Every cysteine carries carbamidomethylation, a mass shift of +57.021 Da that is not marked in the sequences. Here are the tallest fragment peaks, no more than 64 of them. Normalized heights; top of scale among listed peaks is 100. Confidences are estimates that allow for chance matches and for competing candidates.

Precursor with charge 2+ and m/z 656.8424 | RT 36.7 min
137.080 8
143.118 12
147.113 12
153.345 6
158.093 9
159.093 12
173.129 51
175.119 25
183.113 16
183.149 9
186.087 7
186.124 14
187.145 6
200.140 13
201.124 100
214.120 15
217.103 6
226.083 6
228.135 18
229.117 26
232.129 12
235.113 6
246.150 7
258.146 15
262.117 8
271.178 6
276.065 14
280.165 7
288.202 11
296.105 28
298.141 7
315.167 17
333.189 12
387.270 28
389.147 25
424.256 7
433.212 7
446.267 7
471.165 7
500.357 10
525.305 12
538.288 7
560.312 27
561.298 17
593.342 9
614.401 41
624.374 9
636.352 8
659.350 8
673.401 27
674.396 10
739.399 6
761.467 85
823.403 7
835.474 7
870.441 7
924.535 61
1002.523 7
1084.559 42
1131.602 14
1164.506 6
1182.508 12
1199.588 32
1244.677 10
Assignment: LDCYFNIVLR (0.99)
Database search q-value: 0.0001
Precursor neutral mass: 1311.670 Da
Identified fragments: 158.093 is y1-17, 175.119 is y1, 200.140 is internal-NI-28, 201.124 is a2, 228.135 is internal-NI, 229.117 is b2, 262.117 is internal-FN, 271.178 is y2-17, 276.065 is internal-DC, 288.202 is y2, 387.270 is y3, 389.147 is b3, 500.357 is y4, 614.401 is y5, 761.467 is y6, 924.535 is y7, 1084.559 is y8, 1199.588 is y9

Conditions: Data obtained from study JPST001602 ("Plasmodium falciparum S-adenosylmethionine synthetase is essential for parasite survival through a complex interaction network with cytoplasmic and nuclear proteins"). Conditions of this sample: organism: Plasmodium falciparum; strain: NF54; extract: streptavidin pull-down of biotinylated proteins; method: nanoLC-MS/MS Orbitrap Exploris 480 DDA positive mode. Protease: trypsin. The experiment used HCD for fragmentation.